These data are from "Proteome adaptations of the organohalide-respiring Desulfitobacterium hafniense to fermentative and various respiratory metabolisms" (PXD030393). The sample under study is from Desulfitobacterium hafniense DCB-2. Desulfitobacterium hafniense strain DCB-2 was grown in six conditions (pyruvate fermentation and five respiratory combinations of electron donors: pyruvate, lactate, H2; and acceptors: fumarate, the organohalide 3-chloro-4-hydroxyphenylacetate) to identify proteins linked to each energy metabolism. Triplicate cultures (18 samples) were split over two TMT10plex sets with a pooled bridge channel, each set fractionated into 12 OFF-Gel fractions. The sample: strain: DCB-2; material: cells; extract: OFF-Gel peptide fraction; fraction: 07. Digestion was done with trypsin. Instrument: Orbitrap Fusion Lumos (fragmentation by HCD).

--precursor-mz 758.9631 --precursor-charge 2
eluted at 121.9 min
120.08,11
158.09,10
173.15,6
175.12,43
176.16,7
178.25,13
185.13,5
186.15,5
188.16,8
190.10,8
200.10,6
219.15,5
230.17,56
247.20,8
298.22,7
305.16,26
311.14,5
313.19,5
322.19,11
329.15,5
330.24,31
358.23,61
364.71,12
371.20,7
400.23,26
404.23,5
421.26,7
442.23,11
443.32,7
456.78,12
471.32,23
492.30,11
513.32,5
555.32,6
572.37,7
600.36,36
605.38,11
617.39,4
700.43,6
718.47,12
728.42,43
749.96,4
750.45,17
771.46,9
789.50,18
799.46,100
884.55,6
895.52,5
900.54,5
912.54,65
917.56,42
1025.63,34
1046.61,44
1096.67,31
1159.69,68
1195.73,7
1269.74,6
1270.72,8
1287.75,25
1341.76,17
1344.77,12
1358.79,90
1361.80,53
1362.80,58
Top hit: (tmt)-QLEQAILAVFR (very high)
Mods: a TMT 6/10/11-plex tag on the N-terminus; Calculated monoisotopic mass: 1515.8976 Da; Precursor error: +9.3 ppm; Cleavages seen: 10 of 10; Taxon: Desulfitobacterium hafniense; Precursor neutral mass: 1515.912 Da; Residues whose order the peaks leave open: none
Marked peaks: 120.08 immonium F; 158.09 y1-NH3+; 175.12 y1+; 185.13 AI internal; 200.10 QA internal; 230.17 whole tag; 298.22 AIL internal; 305.16 y2-NH3+; 311.14 EQA-H2O internal; 313.19 QAI internal; 322.19 y2+; 329.15 EQA internal; 330.24 a1+; 358.23 b1+; 371.20 LEQ internal; 404.23 y3-NH3+; 421.26 y3+; 442.23 LEQA internal; 443.32 a2+; 471.32 b2+; 492.30 y4+; 572.37 a3+; 600.36 b3+; 605.38 y5+; 700.43 a4+; 718.47 y6+; 728.42 b4+; 749.96 p-H2O++; 750.45 p-NH3++; 771.46 a5+; 789.50 y7+; 799.46 b5+; 884.55 a6+; 895.52 b6-NH3+; 900.54 y8-NH3+; 912.54 b6+; 917.56 y8+; 1025.63 b7+; 1046.61 y9+; 1096.67 b8+; 1159.69 y10+; 1195.73 b9+